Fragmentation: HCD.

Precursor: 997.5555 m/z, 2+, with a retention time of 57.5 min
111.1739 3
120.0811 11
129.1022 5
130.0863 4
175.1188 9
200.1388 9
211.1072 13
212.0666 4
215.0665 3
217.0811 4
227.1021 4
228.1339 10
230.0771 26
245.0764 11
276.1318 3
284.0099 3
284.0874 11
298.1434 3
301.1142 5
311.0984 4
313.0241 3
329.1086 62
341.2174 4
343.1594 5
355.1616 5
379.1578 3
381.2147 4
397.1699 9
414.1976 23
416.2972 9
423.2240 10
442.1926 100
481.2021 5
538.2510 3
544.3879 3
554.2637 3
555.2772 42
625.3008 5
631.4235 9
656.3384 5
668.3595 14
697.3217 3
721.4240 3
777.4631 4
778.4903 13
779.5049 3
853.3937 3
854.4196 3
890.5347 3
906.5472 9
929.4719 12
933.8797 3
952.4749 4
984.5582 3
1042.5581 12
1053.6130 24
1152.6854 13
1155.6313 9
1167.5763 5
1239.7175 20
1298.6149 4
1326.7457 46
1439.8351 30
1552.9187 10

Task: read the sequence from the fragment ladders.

Precursor: m/z 997.5555; charge: 2+; neutral mass: 1993.096 Da.

y series, read from the C-terminus, starting from water plus a proton (19.018):
y1 175.1188: +156.1010 = R
y3 416.2972: +241.1784 = a gap (could be K + L/I, in either order)
y4 544.3879: +128.0907 = K
y5 631.4235: +87.0356 = S
y6 778.4903: +147.0668 = F
y7 906.5472: +128.0569 = Q
y8 1053.6130: +147.0658 = F
y9 1152.6854: +99.0724 = V
y10 1239.7175: +87.0321 = S
y11 1326.7457: +87.0282 = S
y12 1439.8351: +113.0894 = L/I
y13 1552.9187: +113.0836 = L/I
Difference between MH+ and the last y ion: 441.19 = a stretch that the mass alone does not identify

The b ions, taken from the N-terminus, build up from a proton (1.007):
b? 215.0665: +214.0592 = a stretch that the mass alone does not identify
b? 329.1086: +114.0421 = N
b? 442.1926: +113.0840 = L/I
b? 555.2772: +113.0846 = L/I
b? 668.3595: +113.0823 = L/I

Putting the steps together: <214.0592>NLLLSSVFQFSK<241.1784>R. This is not a full sequence. L stands for leucine or isoleucine, which have the same mass.

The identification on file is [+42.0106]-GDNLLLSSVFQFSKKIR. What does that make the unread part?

The gap of 214.0592 is [+42.0106]-GD, calculated 214.059.
The gap of 241.1784 is KI, calculated 241.179.
Peptide mass: 1993.100 Da (calculated).

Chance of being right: 0.99
Annotation: y1 at 175.12 | y3 at 416.30 | y4 at 544.39 | y5 at 631.42 | y6 at 778.49 | y7 at 906.55 | y8 at 1053.61 | y9 at 1152.69 | y10 at 1239.72 | y11 at 1326.75 | y12 at 1439.84 | y13 at 1552.92 | b2 at 215.07 | b3 at 329.11 | b4 at 442.19 | b5 at 555.28 | b6 at 668.36 | b3-H2O at 311.10 | b5-NH3 at 538.25 | a3 at 301.11 | a4 at 414.20 | int NL-CO at 200.14 | int NL at 228.13 | int DN at 230.08 | int FQ at 276.13 | int NLL at 341.22 | int DNL at 343.16 | immonium F at 120.08